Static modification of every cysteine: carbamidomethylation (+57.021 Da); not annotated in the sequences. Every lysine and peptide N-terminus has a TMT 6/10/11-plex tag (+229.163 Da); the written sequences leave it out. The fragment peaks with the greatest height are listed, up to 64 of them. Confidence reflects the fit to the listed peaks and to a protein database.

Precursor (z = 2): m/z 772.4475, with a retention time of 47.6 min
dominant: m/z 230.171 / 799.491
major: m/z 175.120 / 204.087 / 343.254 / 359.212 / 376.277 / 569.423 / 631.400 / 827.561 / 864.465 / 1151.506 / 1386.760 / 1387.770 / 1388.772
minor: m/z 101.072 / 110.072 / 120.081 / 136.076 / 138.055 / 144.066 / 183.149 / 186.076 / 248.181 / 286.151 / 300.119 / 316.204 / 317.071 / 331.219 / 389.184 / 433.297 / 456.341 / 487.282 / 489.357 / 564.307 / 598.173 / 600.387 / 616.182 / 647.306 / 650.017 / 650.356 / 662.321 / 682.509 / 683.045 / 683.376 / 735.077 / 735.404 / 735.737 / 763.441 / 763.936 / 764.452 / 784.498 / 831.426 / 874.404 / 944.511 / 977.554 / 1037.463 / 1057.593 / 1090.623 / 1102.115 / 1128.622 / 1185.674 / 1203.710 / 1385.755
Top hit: EQCLALLALGAR
Match confidence: secure
PTMs: only the fixed ones | Theoretical neutral mass: 1542.8755 Da | Precursor mass error: +3.2 ppm | Explained intensity: 24% | Cleavages seen: 8 of 11 | Protein's organism: Rattus norvegicus | Measured neutral mass: 1542.880 Da | Order taken from the database: Q2-C3, L9-A11
Assigned peaks: immonium Q at 101.072, y1 at 175.120, intact tag at 230.171, y3-NH3 at 286.151, a1 at 331.219, b1 at 359.212, y6 at 600.387, b3 at 647.306, prec-H2O(2+) at 763.441, prec-NH3(2+) at 763.936, y8 at 784.498, b5 at 831.426, b6 at 944.511, b7 at 1057.593, b8 at 1128.622, y11 at 1185.674

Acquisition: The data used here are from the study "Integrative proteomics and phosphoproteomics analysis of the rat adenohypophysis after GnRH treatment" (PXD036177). Biological source: Rattus norvegicus. Conditions of this sample: material: adenohypophysis; multiplexed conditions: negative control and GnRH (gonadorelin) treated. The digest was prepared with trypsin. Recorded with HCD fragmentation (instrument: Q Exactive HF).